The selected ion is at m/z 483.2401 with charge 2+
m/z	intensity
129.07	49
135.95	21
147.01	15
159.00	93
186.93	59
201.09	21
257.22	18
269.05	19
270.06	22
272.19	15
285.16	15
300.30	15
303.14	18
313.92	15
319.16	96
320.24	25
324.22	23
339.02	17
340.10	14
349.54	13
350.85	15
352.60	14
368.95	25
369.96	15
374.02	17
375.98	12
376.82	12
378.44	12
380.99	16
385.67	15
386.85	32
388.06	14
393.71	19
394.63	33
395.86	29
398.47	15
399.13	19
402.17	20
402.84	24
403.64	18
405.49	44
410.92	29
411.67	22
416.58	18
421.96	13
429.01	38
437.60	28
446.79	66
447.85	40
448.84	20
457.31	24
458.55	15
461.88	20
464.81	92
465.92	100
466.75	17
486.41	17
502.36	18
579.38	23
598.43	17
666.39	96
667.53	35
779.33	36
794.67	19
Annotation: 135.95 -> imm(Y) | 159.00 -> a2 | 186.93 -> b2 | 272.19 -> a3 | 319.16 -> y2 | 465.92 -> y3 | 466.75 -> y3 M+1 | 579.38 -> y4 | 666.39 -> y5 | 667.53 -> y5 M+1 | 779.33 -> y6
Sequence: DAISIFHY
Estimated probability: 0.98
Modified residues: none | Share of listed intensity explained: 33% | Cleavages seen: 5 of 7 | Taxon: Mus musculus | Measured neutral mass: 964.466 Da | Specificity: one end was not made by the enzyme | Order not fixed by the main ion series: D1-A2, H7-Y8

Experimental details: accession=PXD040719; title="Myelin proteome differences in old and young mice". organism=Mus musculus. Sample details: strain: C57BL/6J; material: sciatic nerve myelin fraction (pooled nerves); extract: myelin isolated by sucrose gradient ultracentrifugation. Enzyme: trypsin. The peptide ions were fragmented by HCD; the mass spectrometer was Orbitrap Fusion Lumos. Expect fragment mass errors of up to 0.5 m/z.